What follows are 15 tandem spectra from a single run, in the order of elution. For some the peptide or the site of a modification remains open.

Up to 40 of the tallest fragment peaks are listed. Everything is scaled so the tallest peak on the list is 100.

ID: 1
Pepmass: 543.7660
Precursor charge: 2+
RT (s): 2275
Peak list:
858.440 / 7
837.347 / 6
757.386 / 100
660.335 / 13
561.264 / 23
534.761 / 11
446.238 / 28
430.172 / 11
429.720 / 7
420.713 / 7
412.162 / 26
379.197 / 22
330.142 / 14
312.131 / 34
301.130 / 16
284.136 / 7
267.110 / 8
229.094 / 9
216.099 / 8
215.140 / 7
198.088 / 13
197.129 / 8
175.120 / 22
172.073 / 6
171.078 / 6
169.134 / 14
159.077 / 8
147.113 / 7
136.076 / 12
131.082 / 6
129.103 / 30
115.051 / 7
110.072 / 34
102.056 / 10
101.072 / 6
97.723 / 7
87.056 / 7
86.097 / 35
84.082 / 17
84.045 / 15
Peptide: GGGGTPVDGVDR - 99%
Labelled peaks: 175.120 = y1 +R | 446.238 = y4 +GVD | 561.264 = y5 +D | 660.335 = y6 +V | 757.386 = y7 +P | 379.197 = y7^2 | 858.440 = y8 +T | 429.720 = y8^2 | 115.051 = b2 +GG | 172.073 = b3 +G | 229.094 = b4 +G | 330.142 = b5 +T | 420.713 = y8-H2O^2 | 312.131 = b5-H2O | 87.056 = a2 | 534.761 = precursor-H2O^2 | 131.082 = internal GT-CO | 159.077 = internal GT | 169.134 = internal PV-CO | 197.129 = internal PV | 198.088 = internal GGT-H2O | 216.099 = internal GGT

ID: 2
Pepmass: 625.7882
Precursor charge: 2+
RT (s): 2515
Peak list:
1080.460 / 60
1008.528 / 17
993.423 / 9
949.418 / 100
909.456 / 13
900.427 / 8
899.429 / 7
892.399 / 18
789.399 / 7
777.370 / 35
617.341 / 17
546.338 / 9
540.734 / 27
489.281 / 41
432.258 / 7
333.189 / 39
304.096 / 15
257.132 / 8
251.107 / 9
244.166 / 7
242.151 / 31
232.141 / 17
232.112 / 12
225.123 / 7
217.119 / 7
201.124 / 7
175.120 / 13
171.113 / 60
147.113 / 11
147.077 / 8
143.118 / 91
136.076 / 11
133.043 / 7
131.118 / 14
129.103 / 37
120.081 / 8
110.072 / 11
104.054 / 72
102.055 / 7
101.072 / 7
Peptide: AVMGDC(cam)QGVTGR - 99%
Labelled peaks: 175.120 = y1 +R | 232.141 = y2 +G | 333.189 = y3 +T | 432.258 = y4 +V | 489.281 = y5 +G | 617.341 = y6 +Q | 777.370 = y7 +C(cam) | 892.399 = y8 +D | 949.418 = y9 +G | 1080.460 = y10 +M | 540.734 = y10^2 | 171.113 = b2 +AV | 143.118 = a2 | 201.124 = internal VT | 304.096 = internal MGD | 101.072 = imm. Q | 104.054 = imm. M | 133.043 = imm. C(cam)

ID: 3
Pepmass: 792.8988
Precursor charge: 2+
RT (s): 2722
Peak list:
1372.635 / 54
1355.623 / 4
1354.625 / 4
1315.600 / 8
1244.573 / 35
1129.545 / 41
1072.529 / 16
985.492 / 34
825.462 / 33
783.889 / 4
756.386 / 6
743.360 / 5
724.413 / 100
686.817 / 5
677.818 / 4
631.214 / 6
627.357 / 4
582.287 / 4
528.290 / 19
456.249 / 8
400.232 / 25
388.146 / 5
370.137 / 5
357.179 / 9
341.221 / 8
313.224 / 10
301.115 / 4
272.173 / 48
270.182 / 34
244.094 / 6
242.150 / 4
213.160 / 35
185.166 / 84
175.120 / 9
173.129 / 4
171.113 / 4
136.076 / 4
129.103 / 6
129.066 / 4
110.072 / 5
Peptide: VIGADGSC(cam)TPVQQPR - 99%
Labelled peaks: 175.120 = y1 +R | 272.173 = y2 +P | 400.232 = y3 +Q | 528.290 = y4 +Q | 627.357 = y5 +V | 724.413 = y6 +P | 825.462 = y7 +T | 985.492 = y8 +C(cam) | 1072.529 = y9 +S | 1129.545 = y10 +G | 1244.573 = y11 +D | 1315.600 = y12 +A | 1372.635 = y13 +G | 686.817 = y13^2 | 743.360 = y14^2 +I | 213.160 = b2 +VI | 270.182 = b3 +G | 341.221 = b4 +A | 456.249 = b5 +D | 1354.625 = y13-H2O | 677.818 = y13-H2O^2 | 582.287 = b7-H2O | 185.166 = a2 | 313.224 = a4 | 783.889 = precursor-H2O^2 | 129.066 = internal GA | 171.113 = internal IG | 242.150 = internal IGA | 244.094 = internal GAD | 301.115 = internal GADG | 357.179 = internal IGAD | 1355.623 = y13-H2O 13C

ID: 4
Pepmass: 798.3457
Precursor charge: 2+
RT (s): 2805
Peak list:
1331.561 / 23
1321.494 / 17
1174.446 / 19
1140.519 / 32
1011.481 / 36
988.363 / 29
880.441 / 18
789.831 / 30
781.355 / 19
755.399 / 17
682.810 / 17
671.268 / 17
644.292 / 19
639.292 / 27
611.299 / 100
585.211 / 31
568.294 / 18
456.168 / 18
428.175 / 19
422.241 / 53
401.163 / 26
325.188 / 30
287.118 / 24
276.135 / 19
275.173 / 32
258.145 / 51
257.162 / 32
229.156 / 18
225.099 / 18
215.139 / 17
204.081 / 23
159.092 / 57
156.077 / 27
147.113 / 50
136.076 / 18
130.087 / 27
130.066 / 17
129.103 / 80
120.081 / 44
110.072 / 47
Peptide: C(cam)ASHEMGNTWFQK - 99%
Labelled peaks: 147.113 = y1 +K | 275.173 = y2 +Q | 422.241 = y3 +F | 880.441 = y7 | 1011.481 = y8 +M | 1140.519 = y9 +E | 639.292 = y10^2 +H | 682.810 = y11^2 +S | 456.168 = b4 | 585.211 = b5 +E | 988.363 = b9 | 1174.446 = b10 +W | 129.103 = y1-H2O | 130.087 = y1-NH3 | 257.162 = y2-H2O | 258.145 = y2-NH3 | 204.081 = a2 | 428.175 = a4 | 789.831 = precursor-NH3^2 | 225.099 = internal SH | 276.135 = internal FQ | 110.072 = imm. H | 120.081 = imm. F | 159.092 = imm. W

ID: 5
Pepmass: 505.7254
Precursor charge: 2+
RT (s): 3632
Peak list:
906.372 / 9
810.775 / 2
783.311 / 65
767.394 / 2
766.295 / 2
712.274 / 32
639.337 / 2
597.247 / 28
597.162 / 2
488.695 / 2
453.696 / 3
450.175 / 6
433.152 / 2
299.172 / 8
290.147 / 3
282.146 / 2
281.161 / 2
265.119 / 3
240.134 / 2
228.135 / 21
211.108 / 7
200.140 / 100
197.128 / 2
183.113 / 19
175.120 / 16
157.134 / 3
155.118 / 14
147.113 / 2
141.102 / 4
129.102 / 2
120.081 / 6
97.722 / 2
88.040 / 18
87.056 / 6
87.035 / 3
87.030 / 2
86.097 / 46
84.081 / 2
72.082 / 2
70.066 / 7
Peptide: NLADFC(cam)DR - 99%
Labelled peaks: 175.120 = y1 +R | 290.147 = y2 +D | 450.175 = y3 +C(cam) | 597.247 = y4 +F | 712.274 = y5 +D | 783.311 = y6 +A | 228.135 = b2 +NL | 299.172 = b3 +A | 433.152 = y3-NH3 | 211.108 = b2-NH3 | 281.161 = b3-H2O | 282.146 = b3-NH3 | 87.056 = a1 | 200.140 = a2 | 86.097 = imm. L/I | 88.040 = imm. D | 120.081 = imm. F

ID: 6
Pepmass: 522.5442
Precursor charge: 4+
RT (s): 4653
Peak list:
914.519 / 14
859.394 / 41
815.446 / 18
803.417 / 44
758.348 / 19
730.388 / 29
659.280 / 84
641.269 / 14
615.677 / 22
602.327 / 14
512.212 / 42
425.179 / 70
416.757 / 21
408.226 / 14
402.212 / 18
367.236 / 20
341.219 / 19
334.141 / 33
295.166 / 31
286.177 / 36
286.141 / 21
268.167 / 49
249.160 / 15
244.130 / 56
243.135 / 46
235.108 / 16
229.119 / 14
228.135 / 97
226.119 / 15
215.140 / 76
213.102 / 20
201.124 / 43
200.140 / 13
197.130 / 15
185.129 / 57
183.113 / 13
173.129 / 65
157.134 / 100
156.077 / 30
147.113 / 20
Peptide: LELYGRPVIDKPSEELTK - 60%
Labelled peaks: 147.113 = y1 +K | 803.417 = y7 | 402.212 = y7^2 | 615.677 = y16^3 | 243.135 = b2 +LE | 215.140 = a2

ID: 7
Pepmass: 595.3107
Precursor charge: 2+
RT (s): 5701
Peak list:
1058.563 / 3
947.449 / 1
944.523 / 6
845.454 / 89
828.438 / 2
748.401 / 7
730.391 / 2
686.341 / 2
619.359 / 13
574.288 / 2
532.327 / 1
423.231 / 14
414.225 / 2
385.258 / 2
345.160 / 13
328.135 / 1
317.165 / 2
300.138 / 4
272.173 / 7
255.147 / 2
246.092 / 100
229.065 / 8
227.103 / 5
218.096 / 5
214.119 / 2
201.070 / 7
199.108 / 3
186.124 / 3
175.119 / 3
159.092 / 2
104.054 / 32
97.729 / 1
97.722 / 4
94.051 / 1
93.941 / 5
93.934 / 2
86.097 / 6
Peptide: MNVPESFLPR - 99%
Labelled peaks: 175.119 = y1 +R | 272.173 = y2 +P | 385.258 = y3 +L | 532.327 = y4 +F | 619.359 = y5 +S | 748.401 = y6 +E | 845.454 = y7 +P | 423.231 = y7^2 | 944.523 = y8 +V | 1058.563 = y9 +N | 246.092 = b2 +MN | 345.160 = b3 +V | 255.147 = y2-NH3 | 730.391 = y6-H2O | 414.225 = y7-H2O^2 | 229.065 = b2-NH3 | 328.135 = b3-NH3 | 218.096 = a2 | 317.165 = a3 | 186.124 = internal NV-CO | 199.108 = internal PE-CO | 214.119 = internal NV | 227.103 = internal PE | 574.288 = internal PESFL | 86.097 = imm. L/I | 104.054 = imm. M

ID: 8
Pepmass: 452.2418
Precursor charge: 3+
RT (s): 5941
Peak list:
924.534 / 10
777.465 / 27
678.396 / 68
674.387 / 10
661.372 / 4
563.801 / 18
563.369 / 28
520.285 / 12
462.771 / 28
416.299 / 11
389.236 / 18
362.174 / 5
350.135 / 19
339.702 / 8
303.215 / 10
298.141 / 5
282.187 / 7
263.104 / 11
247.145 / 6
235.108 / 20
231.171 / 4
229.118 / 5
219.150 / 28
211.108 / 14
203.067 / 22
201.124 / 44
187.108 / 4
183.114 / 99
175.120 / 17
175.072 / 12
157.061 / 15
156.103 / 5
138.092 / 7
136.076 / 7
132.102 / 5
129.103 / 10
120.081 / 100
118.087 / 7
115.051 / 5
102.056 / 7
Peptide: EVSDFVDFIKR - 99%
Labelled peaks: 175.120 = y1 +R | 303.215 = y2 +K | 416.299 = y3 +I | 563.369 = y4 +F | 282.187 = y4^2 | 678.396 = y5 +D | 339.702 = y5^2 | 777.465 = y6 +V | 389.236 = y6^2 | 924.534 = y7 +F | 462.771 = y7^2 | 520.285 = y8^2 +D | 563.801 = y9^2 +S | 229.118 = b2 +EV | 661.372 = y5-NH3 | 211.108 = b2-H2O | 298.141 = b3-H2O | 102.056 = a1 | 201.124 = a2 | 175.072 = internal SD-CO | 187.108 = internal VS | 203.067 = internal SD | 219.150 = internal FV-CO | 235.108 = internal DF-CO | 247.145 = internal FV | 263.104 = internal DF | 350.135 = internal SDF | 362.174 = internal DFV | 120.081 = imm. F

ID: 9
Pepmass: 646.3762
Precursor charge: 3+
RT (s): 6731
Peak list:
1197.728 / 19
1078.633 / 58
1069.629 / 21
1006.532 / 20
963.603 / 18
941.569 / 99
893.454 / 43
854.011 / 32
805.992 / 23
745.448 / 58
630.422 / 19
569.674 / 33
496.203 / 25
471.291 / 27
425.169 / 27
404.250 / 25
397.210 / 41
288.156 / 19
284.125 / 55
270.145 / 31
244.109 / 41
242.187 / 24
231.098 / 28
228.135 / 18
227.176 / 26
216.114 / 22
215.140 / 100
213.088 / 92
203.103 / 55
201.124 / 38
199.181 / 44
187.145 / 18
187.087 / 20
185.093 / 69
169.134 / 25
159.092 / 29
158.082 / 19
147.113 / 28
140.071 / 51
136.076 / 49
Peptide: ETPDAIIKQPVDIISGLK - 90%
Labelled peaks: 147.113 = y1 +K | 404.250 = y4 +SGL | 630.422 = y6 +II | 745.448 = y7 +D | 941.569 = y9 +PV | 471.291 = y9^2 | 1069.629 = y10 +Q | 1197.728 = y11 +K | 854.011 = y16^2 | 569.674 = y16^3 | 231.098 = b2 +ET | 242.187 = y2-H2O | 213.088 = b2-H2O | 425.169 = b4-H2O | 496.203 = b5-H2O | 203.103 = a2 | 284.125 = internal PDA | 397.210 = internal PDAI

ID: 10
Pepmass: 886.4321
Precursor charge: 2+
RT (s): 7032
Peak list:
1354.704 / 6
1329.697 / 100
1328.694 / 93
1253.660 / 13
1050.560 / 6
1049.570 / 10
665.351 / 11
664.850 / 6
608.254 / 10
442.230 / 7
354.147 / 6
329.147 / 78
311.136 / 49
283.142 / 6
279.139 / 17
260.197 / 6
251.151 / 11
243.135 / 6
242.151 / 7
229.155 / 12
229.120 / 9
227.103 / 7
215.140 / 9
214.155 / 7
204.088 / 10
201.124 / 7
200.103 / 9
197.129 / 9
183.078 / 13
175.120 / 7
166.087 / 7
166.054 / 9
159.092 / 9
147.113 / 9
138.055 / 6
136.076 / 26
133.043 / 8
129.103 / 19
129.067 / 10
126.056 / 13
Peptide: IGSC(cam)TGFTSEMVEILK - 90%
Labelled peaks: 147.113 = y1 +K | 260.197 = y2 +L | 1049.570 = y9 | 1253.660 = y11 +GF | 1354.704 = y12 +T | 129.103 = y1-H2O | 133.043 = imm. C(cam)

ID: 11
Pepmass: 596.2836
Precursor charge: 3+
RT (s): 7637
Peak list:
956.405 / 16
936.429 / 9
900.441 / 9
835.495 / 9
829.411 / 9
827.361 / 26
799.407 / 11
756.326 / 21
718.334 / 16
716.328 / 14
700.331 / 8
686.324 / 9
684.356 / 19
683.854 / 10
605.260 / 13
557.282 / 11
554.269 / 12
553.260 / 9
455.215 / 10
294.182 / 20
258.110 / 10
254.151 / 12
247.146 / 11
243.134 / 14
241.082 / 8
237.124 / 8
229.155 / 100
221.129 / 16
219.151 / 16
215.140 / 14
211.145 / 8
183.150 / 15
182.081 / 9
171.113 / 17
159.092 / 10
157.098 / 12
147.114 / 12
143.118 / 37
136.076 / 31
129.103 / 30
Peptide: QAFEELLEASDMEFK - 99%
Labelled peaks: 147.114 = y1 +K | 294.182 = y2 +F | 554.269 = y4 +ME | 756.326 = y6 +SD | 827.361 = y7 +A | 956.405 = y8 +E | 605.260 = b5 | 718.334 = b6 +L | 129.103 = y1-H2O | 700.331 = b6-H2O

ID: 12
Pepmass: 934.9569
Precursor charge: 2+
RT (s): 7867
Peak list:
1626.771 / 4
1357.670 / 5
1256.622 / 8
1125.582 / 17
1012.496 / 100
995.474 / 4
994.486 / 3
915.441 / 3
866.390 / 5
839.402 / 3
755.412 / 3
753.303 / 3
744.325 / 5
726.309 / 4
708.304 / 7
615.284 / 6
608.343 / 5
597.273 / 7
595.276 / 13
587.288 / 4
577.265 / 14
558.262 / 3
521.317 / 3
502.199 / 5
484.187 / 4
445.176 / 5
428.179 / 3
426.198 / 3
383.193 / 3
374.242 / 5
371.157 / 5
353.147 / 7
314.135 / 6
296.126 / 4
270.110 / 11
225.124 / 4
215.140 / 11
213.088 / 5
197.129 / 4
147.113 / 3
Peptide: EIGPDTMIPC(cam)FSFNLK - 99%
Labelled peaks: 147.113 = y1 +K | 374.242 = y3 +NL | 608.343 = y5 +SF | 755.412 = y6 +F | 915.441 = y7 +C(cam) | 1012.496 = y8 +P | 1125.582 = y9 +I | 1256.622 = y10 +M | 1357.670 = y11 +T | 1626.771 = y14 +GPD | 744.325 = b7 | 994.486 = y8-H2O | 995.474 = y8-NH3 | 225.124 = b2-H2O | 595.276 = b6-H2O | 726.309 = b7-H2O | 839.402 = b8-H2O | 215.140 = a2 | 213.088 = internal PD | 270.110 = internal GPD | 296.126 = internal PDT-H2O | 314.135 = internal PDT | 371.157 = internal GPDT | 383.193 = internal IGPD | 445.176 = internal PDTM | 558.262 = internal PDTMI | 753.303 = internal PC(cam)FSFN

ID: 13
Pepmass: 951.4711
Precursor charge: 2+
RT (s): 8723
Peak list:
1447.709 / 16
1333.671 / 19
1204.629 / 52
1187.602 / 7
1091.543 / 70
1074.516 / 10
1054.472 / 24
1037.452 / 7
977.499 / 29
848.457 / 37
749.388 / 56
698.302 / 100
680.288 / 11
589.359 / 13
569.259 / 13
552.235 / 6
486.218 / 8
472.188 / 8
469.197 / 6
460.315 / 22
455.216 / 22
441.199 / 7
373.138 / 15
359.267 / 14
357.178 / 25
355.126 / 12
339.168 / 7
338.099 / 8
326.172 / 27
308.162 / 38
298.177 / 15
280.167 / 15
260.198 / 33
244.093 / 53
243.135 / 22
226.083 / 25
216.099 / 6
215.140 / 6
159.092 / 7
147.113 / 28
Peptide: (pyro)-QTIENELNEVC(cam)ETVLK - 99%
Labelled peaks: 147.113 = y1 +K | 260.198 = y2 +L | 359.267 = y3 +V | 460.315 = y4 +T | 589.359 = y5 +E | 749.388 = y6 +C(cam) | 848.457 = y7 +V | 977.499 = y8 +E | 1091.543 = y9 +N | 1204.629 = y10 +L | 1333.671 = y11 +E | 1447.709 = y12 +N | 326.172 = b3 +(pyro)-QTI | 455.216 = b4 +E | 569.259 = b5 +N | 698.302 = b6 +E | 1054.472 = b9 +LNE | 1074.516 = y9-NH3 | 1187.602 = y10-NH3 | 308.162 = b3-H2O | 552.235 = b5-NH3 | 680.288 = b6-H2O | 1037.452 = b9-NH3 | 298.177 = a3 | 215.140 = internal TI | 216.099 = internal EN-CO | 226.083 = internal EN-H2O | 243.135 = internal IE | 244.093 = internal EN | 339.168 = internal IEN-H2O | 355.126 = internal ENE-H2O | 357.178 = internal IEN | 373.138 = internal ENE | 486.218 = internal IENE

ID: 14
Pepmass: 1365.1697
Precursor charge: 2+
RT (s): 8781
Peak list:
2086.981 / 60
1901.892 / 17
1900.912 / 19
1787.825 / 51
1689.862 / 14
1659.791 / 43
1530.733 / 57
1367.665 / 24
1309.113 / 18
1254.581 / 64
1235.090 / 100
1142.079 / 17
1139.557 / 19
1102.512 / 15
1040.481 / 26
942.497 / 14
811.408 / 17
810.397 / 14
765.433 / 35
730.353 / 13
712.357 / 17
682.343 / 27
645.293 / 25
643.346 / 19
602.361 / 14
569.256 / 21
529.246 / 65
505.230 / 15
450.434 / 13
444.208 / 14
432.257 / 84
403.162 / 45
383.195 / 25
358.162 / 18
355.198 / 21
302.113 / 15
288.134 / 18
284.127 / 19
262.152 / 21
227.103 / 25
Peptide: IFPEGVGEIQEYIDVC(cam)DYAVGLSR - 99%
Labelled peaks: 262.152 = y2 +SR | 432.257 = y4 +GL | 602.361 = y6 +AV | 765.433 = y7 +Y | 1040.481 = y9 +C(cam)D | 1139.557 = y10 +V | 1254.581 = y11 +D | 1367.665 = y12 +I | 1530.733 = y13 +Y | 1659.791 = y14 +E | 1787.825 = y15 +Q | 1900.912 = y16 +I | 2086.981 = y18 +GE | 1235.090 = y22^2 | 643.346 = b6 | 942.497 = b9 +GEI | 1689.862 = b15 | 811.408 = b8-H2O | 227.103 = internal PE | 284.127 = internal PEG | 383.195 = internal PEGV | 569.256 = internal PEGVGE

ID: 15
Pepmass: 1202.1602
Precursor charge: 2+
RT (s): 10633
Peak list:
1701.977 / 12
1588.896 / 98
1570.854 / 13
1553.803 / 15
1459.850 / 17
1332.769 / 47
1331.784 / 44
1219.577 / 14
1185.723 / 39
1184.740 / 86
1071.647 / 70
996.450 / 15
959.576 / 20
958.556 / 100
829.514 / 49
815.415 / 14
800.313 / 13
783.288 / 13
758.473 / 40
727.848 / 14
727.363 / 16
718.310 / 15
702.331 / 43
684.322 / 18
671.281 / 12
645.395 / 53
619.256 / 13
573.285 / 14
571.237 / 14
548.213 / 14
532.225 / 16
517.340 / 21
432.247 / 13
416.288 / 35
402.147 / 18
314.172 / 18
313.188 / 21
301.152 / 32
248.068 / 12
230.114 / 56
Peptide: LGISSDEIEQFLIEAIQTGLVK - 99%
Labelled peaks: 416.288 = y4 | 517.340 = y5 +T | 645.395 = y6 +Q | 758.473 = y7 +I | 829.514 = y8 +A | 958.556 = y9 +E | 1071.647 = y10 +I | 1184.740 = y11 +L | 1331.784 = y12 +F | 1459.850 = y13 +Q | 1588.896 = y14 +E | 1701.977 = y15 +I | 573.285 = b6 | 702.331 = b7 +E | 815.415 = b8 +I | 1219.577 = b11 +EQF | 684.322 = b7-H2O | 230.114 = internal QT | 313.188 = internal AIQ | 314.172 = internal IEA

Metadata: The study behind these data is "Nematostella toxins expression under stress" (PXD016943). The sample was obtained from Nematostella vectensis. Three female polyps per tube frozen in liquid nitrogen, lysed in 8 M urea/400 mM ammonium bicarbonate, centrifuged, BCA assay; 10 µg protein analysed by LC-MS/MS on Q Exactive Plus, label-free quantification, technical triplicates. Recorded for this sample: material: whole polyps (3 females pooled); strain: North Carolina population; treatment: control (20 °C, normal conditions). Proteins were cut into peptides with trypsin. Which fragmentation method? HCD.